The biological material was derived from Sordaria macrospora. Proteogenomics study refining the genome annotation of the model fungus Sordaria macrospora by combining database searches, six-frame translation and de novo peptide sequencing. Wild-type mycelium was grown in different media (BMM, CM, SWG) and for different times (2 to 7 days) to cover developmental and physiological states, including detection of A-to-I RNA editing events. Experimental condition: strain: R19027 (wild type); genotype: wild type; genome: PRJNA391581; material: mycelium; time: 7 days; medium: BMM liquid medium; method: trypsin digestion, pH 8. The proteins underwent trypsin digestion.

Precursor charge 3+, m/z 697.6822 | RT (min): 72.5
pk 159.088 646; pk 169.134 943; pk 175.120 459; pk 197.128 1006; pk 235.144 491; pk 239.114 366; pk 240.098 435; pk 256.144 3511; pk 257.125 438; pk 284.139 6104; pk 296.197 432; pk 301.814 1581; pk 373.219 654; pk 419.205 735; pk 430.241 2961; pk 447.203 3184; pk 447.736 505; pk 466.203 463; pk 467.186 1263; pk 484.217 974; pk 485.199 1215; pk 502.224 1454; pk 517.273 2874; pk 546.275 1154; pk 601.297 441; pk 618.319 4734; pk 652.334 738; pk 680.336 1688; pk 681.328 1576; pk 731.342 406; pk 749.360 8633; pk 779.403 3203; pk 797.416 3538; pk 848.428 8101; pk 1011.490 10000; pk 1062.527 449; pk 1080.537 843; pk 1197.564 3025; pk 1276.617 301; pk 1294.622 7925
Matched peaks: 175.120: y1 +R | 373.219: y3 +PT | 430.241: y4 +G | 517.273: y5 +S | 618.319: y6 +T | 749.360: y7 +M | 848.428: y8 +V | 1011.490: y9 +Y | 1197.564: y10 +W | 1294.622: y11 +P | 257.125: b2 +QQ | 502.224: b5 +TGS | 797.416: b8 +PVV | 1080.537: b10 +PW | 601.297: y6-NH3 | 731.342: y7-H2O | 1276.617: y11-H2O | 239.114: b2-H2O | 240.098: b2-NH3 | 484.217: b5-H2O | 485.199: b5-NH3 | 680.336: b7-H2O | 779.403: b8-H2O | 1062.527: b10-H2O | 169.134: internal PV-CO | 197.128: internal PV | 256.144: internal PW-CO | 284.139: internal PW | 296.197: internal PVV | 447.203: internal PWY
Top candidate: QQTGSPVVPWYVMTSGPTR
Estimated confidence: firm
Modifications: none | Molecular formula: C93H143N25O28S | Matched intensity: 90% | Bonds covered: 12 of 18 | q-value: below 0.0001